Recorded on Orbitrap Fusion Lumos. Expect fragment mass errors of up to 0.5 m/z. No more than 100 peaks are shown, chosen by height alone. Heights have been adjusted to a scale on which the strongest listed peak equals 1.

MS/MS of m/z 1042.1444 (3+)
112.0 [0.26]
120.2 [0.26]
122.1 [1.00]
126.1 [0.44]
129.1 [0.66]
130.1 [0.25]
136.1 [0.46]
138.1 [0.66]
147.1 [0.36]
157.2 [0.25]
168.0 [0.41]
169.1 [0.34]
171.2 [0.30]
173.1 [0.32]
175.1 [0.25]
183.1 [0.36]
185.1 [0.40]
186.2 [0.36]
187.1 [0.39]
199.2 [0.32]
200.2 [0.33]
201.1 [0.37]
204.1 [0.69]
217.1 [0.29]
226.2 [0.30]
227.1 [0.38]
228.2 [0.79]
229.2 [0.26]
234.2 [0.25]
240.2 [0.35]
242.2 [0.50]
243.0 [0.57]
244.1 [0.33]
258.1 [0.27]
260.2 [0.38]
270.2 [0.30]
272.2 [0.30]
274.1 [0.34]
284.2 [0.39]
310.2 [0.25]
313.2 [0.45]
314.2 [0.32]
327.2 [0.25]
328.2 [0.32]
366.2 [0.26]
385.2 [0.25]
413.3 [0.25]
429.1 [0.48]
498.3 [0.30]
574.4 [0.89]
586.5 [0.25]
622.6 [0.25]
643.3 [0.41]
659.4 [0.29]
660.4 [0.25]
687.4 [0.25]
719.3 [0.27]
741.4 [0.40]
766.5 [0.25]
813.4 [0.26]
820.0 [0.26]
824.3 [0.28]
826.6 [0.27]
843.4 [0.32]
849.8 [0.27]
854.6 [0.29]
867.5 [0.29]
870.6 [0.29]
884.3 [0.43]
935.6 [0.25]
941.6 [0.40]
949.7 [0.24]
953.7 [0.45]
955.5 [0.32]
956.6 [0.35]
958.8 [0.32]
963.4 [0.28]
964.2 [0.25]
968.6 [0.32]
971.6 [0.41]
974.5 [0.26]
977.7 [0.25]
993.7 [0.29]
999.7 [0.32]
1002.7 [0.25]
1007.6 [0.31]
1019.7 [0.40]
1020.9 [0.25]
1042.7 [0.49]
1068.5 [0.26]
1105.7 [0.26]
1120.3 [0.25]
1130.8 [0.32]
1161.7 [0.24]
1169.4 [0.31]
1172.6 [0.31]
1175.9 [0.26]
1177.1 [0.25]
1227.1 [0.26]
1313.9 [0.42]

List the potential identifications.
AGLAPETTETPAGASETAQATDLSLS(+79.97)PGGESK [almost certain, 99%]

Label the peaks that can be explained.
[(574.4, "y(6)+"), (129.1, "b(2)+"), (242.2, "b(3)+"), (313.2, "b(4)+"), (643.3, "y(7)-H3PO4+"), (971.6, "b(10)+"), (941.6, "y(9)+"), (741.4, "y(7)+ or b(8)+"), (147.1, "y(1)+"), (1172.6, "y(12)-H3PO4+"), (993.7, "y(20)++"), (870.6, "b(9)+"), (854.6, "y(8)+"), (1068.5, "b(11)+"), (1227.1, "b(26)-H3PO4++"), (157.2, "b(4)++"), (234.2, "y(2)+"), (622.6, "y(13)-H3PO4++")]

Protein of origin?
Proline-rich transmembrane protein 2 (PRRT2, Q7Z6L0), residues 65 to 96.

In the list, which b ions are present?
b2, b3, b4, b9, b10 and b11.